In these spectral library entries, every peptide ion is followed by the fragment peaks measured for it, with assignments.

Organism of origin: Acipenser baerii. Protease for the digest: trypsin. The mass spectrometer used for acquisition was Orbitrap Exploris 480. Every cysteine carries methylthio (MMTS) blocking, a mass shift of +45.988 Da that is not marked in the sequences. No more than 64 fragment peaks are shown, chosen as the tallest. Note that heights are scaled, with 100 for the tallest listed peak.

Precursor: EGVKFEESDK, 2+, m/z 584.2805
102.05  20 (a1); 110.07  56;
129.10  100 (y1-H2O); 130.08  29;
131.08  8; 147.11  49 (y1);
157.10  9; 159.08  14 (a2);
172.07  13; 187.09  13;
207.09  7; 225.10  17;
240.14  13; 243.11  7;
258.15  27 (a3); 276.15  19;
283.10  7; 304.14  9 (y5++);
349.17  11 (y3); 371.20  7;
389.22  7; 456.23  9;
478.21  9 (y4); 543.30  10 (b5-H2O);
607.26  18 (y5); 644.32  9;
672.35  9; 678.29  7;
736.32  8 (y6-H2O); 741.43  65;
754.33  42 (y6); 759.39  12;
761.32  21; 777.40  11;
779.33  22; 820.39  9;
837.38  7; 846.42  41;
864.42  10 (y7-H2O); 864.43  19;
874.41  15; 879.36  13;
879.37  11; 882.42  23 (y7);
882.42  12; 892.42  12;
926.51  11; 952.41  10;
965.47  14; 983.48  11;
983.48  49; 1003.44  11 (b9-H2O);
1011.48  8; 1021.46  14 (b9);
1038.50  10 (y9); 1050.49  14;
1052.50  10; 1062.49  8;
1068.50  11; 1070.51  28;
1070.52  9; 1080.50  12;
1131.55  9; 1149.55  64
Reliability: 0.99